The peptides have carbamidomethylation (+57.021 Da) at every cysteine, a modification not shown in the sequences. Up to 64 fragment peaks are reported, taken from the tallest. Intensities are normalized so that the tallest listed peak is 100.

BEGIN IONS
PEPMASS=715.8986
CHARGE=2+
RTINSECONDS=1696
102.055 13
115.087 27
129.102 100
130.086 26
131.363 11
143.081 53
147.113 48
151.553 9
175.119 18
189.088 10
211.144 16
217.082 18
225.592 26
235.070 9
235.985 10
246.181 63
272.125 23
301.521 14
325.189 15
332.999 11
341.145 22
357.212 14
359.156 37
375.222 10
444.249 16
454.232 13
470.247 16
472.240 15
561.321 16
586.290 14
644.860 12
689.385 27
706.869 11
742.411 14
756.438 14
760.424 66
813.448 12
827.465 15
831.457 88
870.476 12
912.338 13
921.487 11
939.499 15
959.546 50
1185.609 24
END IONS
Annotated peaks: y1 +K 147.113, y2 +V 246.181, y3 +E 375.222, y5 +SV 561.321, y7 +GA 689.385, y8 +A 760.424, y9 +A 831.457, y10 +K 959.546, y13^2+ +ESL 644.860, b2 +AA 143.081, b3 +E 272.125, b4 +S 359.156, b5 +L 472.240, b8 +KAA 742.411, b10 +GA 870.476, b13 +SVE 1185.609, y1-H2O 129.102, y1-NH3 130.086, y3-H2O 357.212, y9-H2O 813.448, b4-H2O 341.145, b5-H2O 454.232, b11-H2O 939.499, b11-H2O^2+ 470.247, a2 115.087, internal-ES-CO 189.088, internal-ES 217.082, imm(E) 102.055
Leading candidate: AAESLKAAGASVEVK, probability 0.99
Modifications: none; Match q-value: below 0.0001; Source protein: Large ribosomal subunit protein bL12 (rplL, A0ABY6I9Y2); Taxon: Streptomyces peucetius; Order taken from the database: G9-A10, S11-V12

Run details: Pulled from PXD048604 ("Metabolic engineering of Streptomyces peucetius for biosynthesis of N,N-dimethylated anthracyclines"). The sample comes from Streptomyces peucetius subsp. caesius. Protease: trypsin. The instrument was Q Exactive HF, and the fragmentation method was HCD.